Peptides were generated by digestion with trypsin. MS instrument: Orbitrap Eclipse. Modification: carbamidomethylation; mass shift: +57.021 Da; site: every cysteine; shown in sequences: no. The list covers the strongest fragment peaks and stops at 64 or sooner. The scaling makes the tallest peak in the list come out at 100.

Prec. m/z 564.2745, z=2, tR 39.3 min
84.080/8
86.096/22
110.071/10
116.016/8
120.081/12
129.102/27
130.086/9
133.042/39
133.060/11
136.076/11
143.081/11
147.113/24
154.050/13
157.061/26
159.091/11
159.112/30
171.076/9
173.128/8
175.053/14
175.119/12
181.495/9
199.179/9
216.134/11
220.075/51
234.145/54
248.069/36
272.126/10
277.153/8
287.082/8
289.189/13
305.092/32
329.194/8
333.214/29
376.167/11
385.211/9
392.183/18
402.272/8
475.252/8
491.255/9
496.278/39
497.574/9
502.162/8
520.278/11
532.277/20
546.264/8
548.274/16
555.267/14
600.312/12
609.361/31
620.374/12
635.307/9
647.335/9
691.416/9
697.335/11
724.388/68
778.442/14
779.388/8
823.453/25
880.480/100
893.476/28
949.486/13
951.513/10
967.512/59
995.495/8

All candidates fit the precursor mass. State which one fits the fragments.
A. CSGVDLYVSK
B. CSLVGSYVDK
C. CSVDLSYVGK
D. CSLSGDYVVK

Best fit: A
Count the b and y ions that match: 11 for A, 4 for B, 5 for C and 4 for D.

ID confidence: very high
Explained peaks:
84.080  immonium K-17
86.096  immonium L/I
129.102  y1-18
130.086  y1-17
133.042  a1
136.076  immonium Y
147.113  y1
216.134  y2-18
220.075  a2
234.145  y2
248.069  b2
272.126  int GVD
277.153  int LY
287.082  b3-18
305.092  b3
333.214  y3
385.211  int GVDL
392.183  int DLY
475.252  y9-18^2
496.278  y4
555.267  precursor-18^2
609.361  y5
724.388  y6
823.453  y7
880.480  y8
967.512  y9